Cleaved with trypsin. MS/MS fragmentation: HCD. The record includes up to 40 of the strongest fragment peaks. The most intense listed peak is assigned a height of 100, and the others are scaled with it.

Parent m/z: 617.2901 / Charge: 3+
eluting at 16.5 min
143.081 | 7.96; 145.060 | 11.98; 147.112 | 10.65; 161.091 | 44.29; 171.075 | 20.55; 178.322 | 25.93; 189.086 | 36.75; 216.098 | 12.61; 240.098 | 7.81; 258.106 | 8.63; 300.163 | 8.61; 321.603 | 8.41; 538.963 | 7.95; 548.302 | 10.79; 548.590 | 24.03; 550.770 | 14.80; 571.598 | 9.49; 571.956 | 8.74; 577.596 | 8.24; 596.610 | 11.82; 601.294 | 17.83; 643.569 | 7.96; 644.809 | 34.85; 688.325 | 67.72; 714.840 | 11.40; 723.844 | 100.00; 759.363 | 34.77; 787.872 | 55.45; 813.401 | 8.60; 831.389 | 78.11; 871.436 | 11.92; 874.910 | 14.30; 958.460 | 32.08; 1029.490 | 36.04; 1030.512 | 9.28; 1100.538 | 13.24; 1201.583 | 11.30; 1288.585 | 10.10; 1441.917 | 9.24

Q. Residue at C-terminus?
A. It is lysine (K).

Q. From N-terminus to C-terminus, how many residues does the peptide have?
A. 21 amino acid residues.

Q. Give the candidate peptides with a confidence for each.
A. TSSGAASSTAASN[+0.9840]HASGSGIK
Certainty: 0.95

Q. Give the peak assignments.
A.
mz,ion
143.081,AA internal
145.060,SG internal
147.112,y1
161.091,a2
171.075,b2-H2O
189.086,b2
216.098,SGA internal
258.106,b3-H2O
548.302,y6
550.770,y12++
601.294,y13++
644.809,y14++
688.325,y15++
714.840,y16-H2O++
723.844,y16++
759.363,y17++
787.872,y18++
831.389,y19++
871.436,y9
874.910,y20++
958.460,y10
1029.490,y11
1100.538,y12
1201.583,y13

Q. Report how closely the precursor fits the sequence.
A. We calculate m/z 617.2889, so the error is +1.9 ppm.

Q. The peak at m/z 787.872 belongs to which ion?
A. Peak at m/z 787.872, assigned y18++: the last 18 residues (GAASSTAASNHASGSGIK), charge 2+.

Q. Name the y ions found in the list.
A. y1, y6, y9, y10, y11, y12, y13, y14, y15, y16, y17, y18, y19 and y20.

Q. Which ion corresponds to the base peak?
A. The signal at m/z 723.844 is annotated y16++: the last 16 residues (ASSTAASNHASGSGIK), charge 2+.